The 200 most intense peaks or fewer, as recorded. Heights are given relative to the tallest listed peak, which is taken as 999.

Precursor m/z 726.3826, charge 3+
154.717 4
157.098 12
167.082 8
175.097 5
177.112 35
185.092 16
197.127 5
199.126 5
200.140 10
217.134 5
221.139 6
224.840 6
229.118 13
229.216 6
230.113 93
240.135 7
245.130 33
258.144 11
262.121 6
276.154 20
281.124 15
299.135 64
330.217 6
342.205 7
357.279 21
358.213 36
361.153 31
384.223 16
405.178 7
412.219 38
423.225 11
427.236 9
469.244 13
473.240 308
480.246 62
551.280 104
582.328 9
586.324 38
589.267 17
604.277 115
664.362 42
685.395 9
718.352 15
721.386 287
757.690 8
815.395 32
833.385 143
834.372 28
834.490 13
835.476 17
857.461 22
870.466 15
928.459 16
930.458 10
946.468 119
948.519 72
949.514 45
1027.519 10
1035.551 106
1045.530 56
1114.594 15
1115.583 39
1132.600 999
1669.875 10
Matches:
1. TQMPFLDLVPSNLGLAGFEK (confidence 0.99)
Matched intensity: 86%
Backbone bonds with an ion: 14 of 19
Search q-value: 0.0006
Order not shown by the fragments: T1-Q2, P4-L6, N12-L13, E19-K20
Fragment matches: 157.10 (int PS-28), 167.08 (int PS-18), 185.09 (int PS), 197.13 (int VP), 217.13 (int PF-28), 229.12 (int LD), 230.11 (b2), 245.13 (int PF), 258.14 (y2-18), 276.15 (y2), 281.12 (int PSN-18), 299.14 (int PSN), 358.21 (int PFL), 361.15 (b3), 405.18 (int AGFE), 412.22 (int PSNL), 423.23 (y3), 473.24 (int PFLD), 480.25 (y4), 551.28 (y5), 586.32 (int PFLDL), 664.36 (y6), 685.40 (int PFLDLV), 718.35 (b6), 721.39 (y7), 833.39 (b7), 928.46 (b8-18), 946.47 (b8), 948.52 (y9), 949.51 (y9+i), 1027.52 (b9-18), 1035.55 (y10), 1045.53 (b9), 1114.59 (y11-18), 1115.58 (y11-17), 1132.60 (y11)

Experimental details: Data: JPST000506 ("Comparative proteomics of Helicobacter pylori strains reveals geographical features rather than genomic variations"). Conditions of this sample: organism: Helicobacter pylori. The proteins were cleaved with trypsin.